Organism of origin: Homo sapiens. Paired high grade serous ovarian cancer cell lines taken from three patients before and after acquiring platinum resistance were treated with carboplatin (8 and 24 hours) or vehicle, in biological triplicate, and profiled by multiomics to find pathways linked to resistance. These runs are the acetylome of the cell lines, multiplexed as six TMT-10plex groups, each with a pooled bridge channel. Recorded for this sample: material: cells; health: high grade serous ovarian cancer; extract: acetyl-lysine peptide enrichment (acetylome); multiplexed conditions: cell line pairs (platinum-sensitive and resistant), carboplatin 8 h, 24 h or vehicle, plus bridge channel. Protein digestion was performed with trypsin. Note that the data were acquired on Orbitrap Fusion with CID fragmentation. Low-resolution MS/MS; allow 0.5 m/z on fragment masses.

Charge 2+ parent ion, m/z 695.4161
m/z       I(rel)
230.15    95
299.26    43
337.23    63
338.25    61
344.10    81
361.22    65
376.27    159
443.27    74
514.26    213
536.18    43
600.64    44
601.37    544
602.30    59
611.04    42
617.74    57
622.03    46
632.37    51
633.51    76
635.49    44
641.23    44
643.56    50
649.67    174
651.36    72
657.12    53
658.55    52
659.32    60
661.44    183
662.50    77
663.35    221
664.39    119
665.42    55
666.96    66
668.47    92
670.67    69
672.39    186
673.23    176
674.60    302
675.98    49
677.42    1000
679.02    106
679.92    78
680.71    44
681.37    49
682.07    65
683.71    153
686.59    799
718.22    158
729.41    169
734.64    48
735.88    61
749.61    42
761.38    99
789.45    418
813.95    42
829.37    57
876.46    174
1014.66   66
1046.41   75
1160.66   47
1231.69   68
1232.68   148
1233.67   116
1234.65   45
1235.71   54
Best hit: [+229.1629]-NK[+42.0106]FGAPQK[+229.1629] 99%
Chemical formula: C58[13C]8H106N14[15N]2O16 | Calculated mass: 1388.8182 Da | Intensity explained: 40% | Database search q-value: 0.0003 | Species: Homo sapiens | Observed mass: 1388.818 Da
Fragment ions:
376.27,y1
601.37,y3
672.39,y4
729.41,y5
876.46,y6
344.10,b1
514.26,b2
661.44,b3
789.45,b5
1014.66,b7
761.38,a5
686.59,p-H2O²⁺
602.30,y3 13C
662.50,b3 13C